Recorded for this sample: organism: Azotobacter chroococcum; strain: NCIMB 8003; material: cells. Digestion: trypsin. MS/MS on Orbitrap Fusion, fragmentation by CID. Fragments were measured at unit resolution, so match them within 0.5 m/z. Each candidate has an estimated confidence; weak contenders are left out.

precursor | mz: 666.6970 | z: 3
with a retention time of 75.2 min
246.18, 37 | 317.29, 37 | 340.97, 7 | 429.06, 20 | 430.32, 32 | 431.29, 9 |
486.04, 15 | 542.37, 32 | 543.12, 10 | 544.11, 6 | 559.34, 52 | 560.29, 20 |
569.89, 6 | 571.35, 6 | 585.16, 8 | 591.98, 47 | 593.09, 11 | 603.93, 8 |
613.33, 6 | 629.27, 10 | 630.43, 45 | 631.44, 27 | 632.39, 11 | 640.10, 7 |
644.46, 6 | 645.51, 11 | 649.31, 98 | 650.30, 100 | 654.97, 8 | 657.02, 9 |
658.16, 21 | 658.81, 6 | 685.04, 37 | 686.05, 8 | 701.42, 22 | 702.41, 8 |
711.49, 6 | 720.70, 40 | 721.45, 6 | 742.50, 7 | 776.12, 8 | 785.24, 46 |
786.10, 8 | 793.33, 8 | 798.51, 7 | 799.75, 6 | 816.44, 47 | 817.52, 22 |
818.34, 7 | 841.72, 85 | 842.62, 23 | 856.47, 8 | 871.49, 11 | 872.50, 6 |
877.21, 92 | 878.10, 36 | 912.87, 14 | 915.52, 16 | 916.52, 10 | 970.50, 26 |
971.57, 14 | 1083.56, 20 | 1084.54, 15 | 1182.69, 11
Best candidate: VDGQAGTLEVLVDAAELAAR, probability 0.99
Explained intensity: 72%
Backbone bonds with an ion: 13 of 19
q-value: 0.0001
Measured neutral mass: 1997.069 Da
Residues whose order the peaks leave open: V1-T7
Fragment assignments:
246.18, 37 y2 | 317.29, 37 y3 | 340.97, 7 ? | 429.06, 20 ? | 430.32, 32 y4 | 431.29, 9 y4 isotope |
486.04, 15 b10++ | 542.37, 32 b11++ | 543.12, 10 ? | 544.11, 6 ? | 559.34, 52 y5 | 560.29, 20 y5 isotope |
569.89, 6 ? | 571.35, 6 ? | 585.16, 8 ? | 591.98, 47 b12++ | 593.09, 11 ? | 603.93, 8 ? |
613.33, 6 y6-NH3 | 629.27, 10 b7 | 630.43, 45 y6 | 631.44, 27 ? | 632.39, 11 ? | 640.10, 7 ? |
644.46, 6 ? | 645.51, 11 ? | 649.31, 98 b13++ | 650.30, 100 ? | 654.97, 8 ? | 657.02, 9 ? |
658.16, 21 ? | 658.81, 6 ? | 685.04, 37 b14++ | 686.05, 8 ? | 701.42, 22 y7 | 702.41, 8 y7 isotope |
711.49, 6 b15-H2O++ | 720.70, 40 b15++ | 721.45, 6 ? | 742.50, 7 b8 | 776.12, 8 b16-H2O++ | 785.24, 46 b16++ |
786.10, 8 ? | 793.33, 8 ? | 798.51, 7 y8-H2O | 799.75, 6 ? | 816.44, 47 y8 | 817.52, 22 y8 isotope |
818.34, 7 ? | 841.72, 85 b17++ | 842.62, 23 ? | 856.47, 8 ? | 871.49, 11 b9 | 872.50, 6 b9 isotope |
877.21, 92 b18++ | 878.10, 36 ? | 912.87, 14 b19++ | 915.52, 16 y9 | 916.52, 10 y9 isotope | 970.50, 26 b10 |
971.57, 14 b10 isotope | 1083.56, 20 b11 | 1084.54, 15 b11 isotope | 1182.69, 11 b12